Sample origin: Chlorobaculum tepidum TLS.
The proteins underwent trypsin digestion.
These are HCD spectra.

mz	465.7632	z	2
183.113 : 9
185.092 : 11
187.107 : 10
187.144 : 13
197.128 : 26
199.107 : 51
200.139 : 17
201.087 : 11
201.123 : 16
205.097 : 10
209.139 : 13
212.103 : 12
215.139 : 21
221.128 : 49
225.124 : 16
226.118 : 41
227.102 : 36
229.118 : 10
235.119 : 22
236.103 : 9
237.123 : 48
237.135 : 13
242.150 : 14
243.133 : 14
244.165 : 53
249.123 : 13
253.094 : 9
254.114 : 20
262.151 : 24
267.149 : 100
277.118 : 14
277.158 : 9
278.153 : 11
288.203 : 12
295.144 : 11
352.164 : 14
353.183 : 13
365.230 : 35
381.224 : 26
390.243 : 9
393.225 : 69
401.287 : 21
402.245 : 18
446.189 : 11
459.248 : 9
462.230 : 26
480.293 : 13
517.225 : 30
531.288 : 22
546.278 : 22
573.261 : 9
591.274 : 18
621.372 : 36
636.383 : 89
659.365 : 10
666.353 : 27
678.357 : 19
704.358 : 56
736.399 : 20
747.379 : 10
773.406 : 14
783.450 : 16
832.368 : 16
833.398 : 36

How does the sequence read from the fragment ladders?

Taking the precursor at m/z 465.7632 with its charge of 2+, we get a neutral mass of 929.512 Da.

y ions in order from the C-terminus, measured from water plus a proton (19.018):
y2 244.165: +225.147 = perhaps K + P (order unknown)
y3 381.224: +137.059 = H
y4 480.293: +99.069 = V
y? 636.383: +156.090 = perhaps R, or G + V (order unknown)
y? 783.450: +147.067 = F
Gap from the last y ion to MH+: 147.07 = F

With a proton (1.007) as the starting point, the b ladder from the N-terminus reads:
b2 295.144: +294.137 = maybe F + F
b3 352.164: +57.020 = G

From b 352.164, y 480.293 and the neutral mass: 99.07 = V

The steps fix FFGVVH[225.147 Da], where a mass stands for residues that they leave open.

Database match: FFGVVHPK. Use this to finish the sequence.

The gap of 225.147 is PK, calculated 225.148.
Peptide mass: 929.512 Da (calculated).

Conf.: 0.99
Assigned peaks: y2 244.165, y3 381.224, y4 480.293, y6 636.383, y7 783.450, b2 295.144, b3 352.164, a2 267.149, int GVVH 393.225